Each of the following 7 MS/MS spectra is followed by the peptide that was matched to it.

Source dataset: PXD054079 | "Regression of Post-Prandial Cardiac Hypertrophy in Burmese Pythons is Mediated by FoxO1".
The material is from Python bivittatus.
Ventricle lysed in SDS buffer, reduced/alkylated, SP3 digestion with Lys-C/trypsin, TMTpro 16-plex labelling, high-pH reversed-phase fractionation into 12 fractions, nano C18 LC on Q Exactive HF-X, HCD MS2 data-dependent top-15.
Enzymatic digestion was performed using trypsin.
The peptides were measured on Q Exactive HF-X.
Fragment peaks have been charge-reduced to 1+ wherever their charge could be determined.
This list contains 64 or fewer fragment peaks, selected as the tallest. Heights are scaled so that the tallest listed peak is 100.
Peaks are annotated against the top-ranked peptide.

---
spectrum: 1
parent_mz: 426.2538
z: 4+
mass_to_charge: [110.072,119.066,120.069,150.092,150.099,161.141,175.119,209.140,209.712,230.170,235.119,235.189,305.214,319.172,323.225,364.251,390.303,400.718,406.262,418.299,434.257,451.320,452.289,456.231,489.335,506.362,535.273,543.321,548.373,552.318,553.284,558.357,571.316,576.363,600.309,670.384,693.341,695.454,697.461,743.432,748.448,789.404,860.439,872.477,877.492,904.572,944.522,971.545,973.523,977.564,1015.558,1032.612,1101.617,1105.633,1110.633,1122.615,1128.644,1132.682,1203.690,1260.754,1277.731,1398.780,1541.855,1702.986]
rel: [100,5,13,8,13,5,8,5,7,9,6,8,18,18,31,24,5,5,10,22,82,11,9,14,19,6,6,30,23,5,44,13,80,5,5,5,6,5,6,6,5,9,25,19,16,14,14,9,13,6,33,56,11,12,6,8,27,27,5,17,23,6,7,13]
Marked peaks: y1 = 451.320 | y2 = 548.373 | y5^2 = 452.289 | y6 = 1032.612 | b1 = 434.257 | b2 = 571.316 | b3 = 670.384 | a1 = 406.262 | a2 = 543.321 | immonium H = 110.072 | cleaved tag = 305.214
First choice: (tmtpro)-EHVEAQRPK(tmtpro)
Certainty: 0.98

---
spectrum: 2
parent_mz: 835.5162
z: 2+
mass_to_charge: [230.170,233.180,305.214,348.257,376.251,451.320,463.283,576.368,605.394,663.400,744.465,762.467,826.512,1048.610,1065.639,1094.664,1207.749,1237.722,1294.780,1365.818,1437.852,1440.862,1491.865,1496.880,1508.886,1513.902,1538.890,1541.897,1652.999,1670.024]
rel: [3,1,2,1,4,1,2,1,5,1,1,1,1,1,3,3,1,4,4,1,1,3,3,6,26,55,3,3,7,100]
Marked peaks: y1 = 451.320 | y3 = 605.394 | y7 = 1094.664 | y8 = 1207.749 | y9 = 1294.780 | b1 = 376.251 | b2 = 463.283 | b3 = 576.368 | b4 = 663.400 | b5 = 762.467 | b7 = 1065.639 | b5-18 = 744.465 | b7-17 = 1048.610 | a1 = 348.257 | precursor-18^2 = 826.512 | precursor = 1670.024 | cleaved tag = 305.214
First choice: (tmtpro)-ASISVFRPGK(tmtpro)
Certainty: 0.90

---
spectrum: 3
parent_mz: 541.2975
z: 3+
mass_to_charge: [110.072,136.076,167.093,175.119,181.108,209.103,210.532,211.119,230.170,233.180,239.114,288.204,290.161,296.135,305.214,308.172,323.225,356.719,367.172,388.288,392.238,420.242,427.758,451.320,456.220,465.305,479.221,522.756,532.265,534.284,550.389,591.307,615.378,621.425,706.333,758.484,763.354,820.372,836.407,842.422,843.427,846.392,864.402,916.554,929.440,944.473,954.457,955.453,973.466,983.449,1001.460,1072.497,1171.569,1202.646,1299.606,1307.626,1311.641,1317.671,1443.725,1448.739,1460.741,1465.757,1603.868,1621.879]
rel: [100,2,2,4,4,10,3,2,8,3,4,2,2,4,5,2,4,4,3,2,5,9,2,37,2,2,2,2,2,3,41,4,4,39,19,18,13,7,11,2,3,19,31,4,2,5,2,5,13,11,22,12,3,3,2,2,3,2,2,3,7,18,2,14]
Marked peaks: y1 = 451.320 | y2 = 550.389 | y3 = 621.425 | y4 = 758.484 | y6 = 916.554 | y9 = 1202.646 | b1 = 420.242 | b2 = 534.284 | b3 = 591.307 | b4 = 706.333 | b5 = 763.354 | b6 = 864.402 | b7 = 1001.460 | b8 = 1072.497 | b9 = 1171.569 | b6-18 = 846.392 | b7-18 = 983.449 | a6 = 836.407 | a7 = 973.466 | precursor = 1621.879 | int(HA-28) = 181.108 | int(HA) = 209.103 | int(TH-28) = 211.119 | int(TH) = 239.114 | int(GTH) = 296.135 | int(HAV) = 308.172 | int(GTHA) = 367.172 | immonium H = 110.072 | cleaved tag = 305.214
First choice: (tmtpro)-DNGDGTHAVK(tmtpro)
Certainty: 0.99

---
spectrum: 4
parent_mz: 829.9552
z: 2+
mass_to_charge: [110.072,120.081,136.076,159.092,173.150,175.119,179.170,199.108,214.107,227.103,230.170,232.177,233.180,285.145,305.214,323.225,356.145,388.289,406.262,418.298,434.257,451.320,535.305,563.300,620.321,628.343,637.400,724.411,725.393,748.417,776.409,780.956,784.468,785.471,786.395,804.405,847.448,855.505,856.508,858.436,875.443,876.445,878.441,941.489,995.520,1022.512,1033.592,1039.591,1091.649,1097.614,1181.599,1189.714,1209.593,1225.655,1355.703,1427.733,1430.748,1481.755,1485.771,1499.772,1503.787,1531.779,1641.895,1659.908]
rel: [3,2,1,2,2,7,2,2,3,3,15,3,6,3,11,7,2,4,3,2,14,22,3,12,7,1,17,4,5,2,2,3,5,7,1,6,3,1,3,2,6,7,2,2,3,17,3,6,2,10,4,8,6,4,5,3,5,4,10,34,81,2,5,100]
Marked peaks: y1 = 451.320 | y2 = 637.400 | y3 = 784.468 | y4 = 855.505 | y6 = 1039.591 | y8 = 1225.655 | b1 = 434.257 | b2 = 563.300 | b3 = 620.321 | b5 = 804.405 | b6 = 875.443 | b7 = 1022.512 | b5-18 = 786.395 | a1 = 406.262 | a2 = 535.305 | a5 = 776.409 | a6 = 847.448 | immonium F = 120.081 | immonium W = 159.092 | cleaved tag = 305.214
First choice: (tmtpro)-EEGPSAFWK(tmtpro)
Certainty: 0.99

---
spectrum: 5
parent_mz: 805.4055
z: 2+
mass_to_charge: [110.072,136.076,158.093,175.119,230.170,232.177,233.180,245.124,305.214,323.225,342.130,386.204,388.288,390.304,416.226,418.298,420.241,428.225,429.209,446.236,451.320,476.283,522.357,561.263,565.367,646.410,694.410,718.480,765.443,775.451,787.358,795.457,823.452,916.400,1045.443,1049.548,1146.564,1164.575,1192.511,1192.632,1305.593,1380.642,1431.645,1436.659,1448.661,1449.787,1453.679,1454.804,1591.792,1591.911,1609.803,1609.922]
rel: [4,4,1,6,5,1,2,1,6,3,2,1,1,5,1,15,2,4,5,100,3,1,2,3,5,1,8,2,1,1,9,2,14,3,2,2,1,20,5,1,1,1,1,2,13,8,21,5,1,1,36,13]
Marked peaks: y1 = 175.119 | y4 = 446.236 | y5 = 561.263 | y7 = 787.358 | y8 = 916.400 | y9 = 1045.443 | y10 = 1192.511 | b1 = 418.298 | b2 = 565.367 | b3 = 694.410 | b4 = 823.452 | b6 = 1049.548 | b7 = 1164.575 | y1-17 = 158.093 | y2-17 = 245.124 | y4-18 = 428.225 | y4-17 = 429.209 | b7-18 = 1146.564 | a1 = 390.304 | a4 = 795.457 | precursor = 1609.803 | int(PED) = 342.130 | cleaved tag = 305.214
First choice: (tmtpro)-LFEEPEDPSSR
Certainty: 0.99

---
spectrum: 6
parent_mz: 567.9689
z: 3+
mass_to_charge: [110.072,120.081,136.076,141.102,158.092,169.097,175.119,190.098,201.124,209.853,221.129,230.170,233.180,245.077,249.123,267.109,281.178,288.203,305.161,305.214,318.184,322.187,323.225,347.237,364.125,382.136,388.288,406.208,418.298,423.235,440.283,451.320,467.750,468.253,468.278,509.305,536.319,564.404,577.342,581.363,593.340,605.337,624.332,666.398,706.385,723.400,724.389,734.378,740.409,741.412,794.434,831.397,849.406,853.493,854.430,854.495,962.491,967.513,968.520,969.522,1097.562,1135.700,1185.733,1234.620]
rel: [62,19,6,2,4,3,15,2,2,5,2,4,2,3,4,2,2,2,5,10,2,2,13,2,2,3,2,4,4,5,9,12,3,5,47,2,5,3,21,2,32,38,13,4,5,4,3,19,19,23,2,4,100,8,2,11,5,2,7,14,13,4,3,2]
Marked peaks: y1 = 175.119 | y2 = 322.187 | y3 = 423.235 | y4 = 536.319 | y5 = 593.340 | y6 = 740.409 | y7 = 853.493 | y8 = 968.520 | y9 = 1097.562 | y10 = 1234.620 | b1 = 468.278 | b2 = 605.337 | b3 = 734.378 | b4 = 849.406 | b5 = 962.491 | y1-17 = 158.092 | y2-17 = 305.161 | y3-17 = 406.208 | b4-18 = 831.397 | a1 = 440.283 | a2 = 577.342 | a3 = 706.385 | int(TF-28) = 221.129 | int(ED) = 245.077 | int(TF) = 249.123 | int(HE) = 267.109 | int(HED-18) = 364.125 | int(HED) = 382.136 | immonium H = 110.072 | immonium F = 120.081 | immonium Y = 136.076 | cleaved tag = 305.214
First choice: (tmtpro)-YHEDIFGLTFR
Certainty: 0.99

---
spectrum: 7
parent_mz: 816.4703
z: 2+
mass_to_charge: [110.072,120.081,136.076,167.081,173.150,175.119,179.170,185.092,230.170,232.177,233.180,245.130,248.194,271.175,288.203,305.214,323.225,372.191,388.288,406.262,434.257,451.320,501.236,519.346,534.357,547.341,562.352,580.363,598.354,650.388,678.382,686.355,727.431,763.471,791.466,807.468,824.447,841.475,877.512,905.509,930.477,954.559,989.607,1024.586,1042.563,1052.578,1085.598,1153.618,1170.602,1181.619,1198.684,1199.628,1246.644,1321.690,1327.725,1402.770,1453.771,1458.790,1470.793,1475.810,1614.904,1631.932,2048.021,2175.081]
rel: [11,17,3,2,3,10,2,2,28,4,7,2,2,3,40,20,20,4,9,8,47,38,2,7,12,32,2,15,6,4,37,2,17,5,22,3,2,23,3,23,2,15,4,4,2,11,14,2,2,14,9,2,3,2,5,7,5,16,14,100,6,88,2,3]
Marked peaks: y1 = 451.320 | y2 = 580.363 | y3 = 727.431 | y4 = 841.475 | y5 = 954.559 | y6 = 1085.598 | y7 = 1198.684 | b1 = 434.257 | b2 = 547.341 | b3 = 678.382 | b4 = 791.466 | b5 = 905.509 | b6 = 1052.578 | b7 = 1181.619 | y2-18 = 562.352 | y4-17 = 824.447 | a1 = 406.262 | a2 = 519.346 | a3 = 650.388 | a4 = 763.471 | a5 = 877.512 | a6 = 1024.586 | a7 = 1153.618 | precursor-18^2 = 807.468 | precursor = 1631.932 | int(IM) = 245.130 | immonium F = 120.081 | cleaved tag = 305.214
First choice: (tmtpro)-EIMLNFEK(tmtpro)
Certainty: 0.99